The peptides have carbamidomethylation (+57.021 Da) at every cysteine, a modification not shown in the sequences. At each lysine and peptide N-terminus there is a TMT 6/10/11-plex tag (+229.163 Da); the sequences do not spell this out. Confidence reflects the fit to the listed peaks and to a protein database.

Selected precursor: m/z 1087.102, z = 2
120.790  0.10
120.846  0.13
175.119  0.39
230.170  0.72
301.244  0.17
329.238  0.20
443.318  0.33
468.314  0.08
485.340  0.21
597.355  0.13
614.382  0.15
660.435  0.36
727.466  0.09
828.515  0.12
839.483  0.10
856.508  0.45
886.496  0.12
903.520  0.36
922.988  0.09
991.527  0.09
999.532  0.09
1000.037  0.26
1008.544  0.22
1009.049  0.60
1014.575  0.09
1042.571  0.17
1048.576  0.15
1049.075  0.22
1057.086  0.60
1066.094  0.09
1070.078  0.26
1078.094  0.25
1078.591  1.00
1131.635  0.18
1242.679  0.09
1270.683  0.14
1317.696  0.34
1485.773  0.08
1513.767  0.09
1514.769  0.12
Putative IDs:
  VRELEGEVENEQKR [almost certain, 99%]
PTMs: only the fixed ones
Monoisotopic mass: 2172.1904 Da
Intensity explained: 69%
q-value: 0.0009
Marked peaks: y1+ 175.119 | whole tag 230.170 | a1+ 301.244 | b1+ 329.238 | b2-NH3+ 468.314 | b2+ 485.340 | b3-NH3+ 597.355 | b3+ 614.382 | y3+ 660.435 | b4+ 727.466 | a5+ 828.515 | b5-NH3+ 839.483 | b5+ 856.508 | y5-NH3+ 886.496 | y5+ 903.520 | y13++ 922.988 | b13-NH3++ 991.527 | b13++ 1000.037 | a7+ 1014.575 | b7+ 1042.571 | parent-H2O++ 1078.094 | parent-NH3++ 1078.591 | y7+ 1131.635 | b9+ 1270.683 | y9+ 1317.696 | a11+ 1485.773 | b11+ 1513.767 | b11+ iso1 1514.769

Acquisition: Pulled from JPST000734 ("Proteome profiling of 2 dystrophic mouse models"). Sample from Mus musculus. Recorded for this sample: strain: C57BL/6 background; material: tibialis anterior muscle; health: mixed: healthy and Duchenne muscular dystrophy models; multiplexed genotypes: wild type, mdx, mdx52 (3 mice each); fraction: IEF fraction 66. The protease used was trypsin. The instrument was Q Exactive, and the fragmentation method was HCD.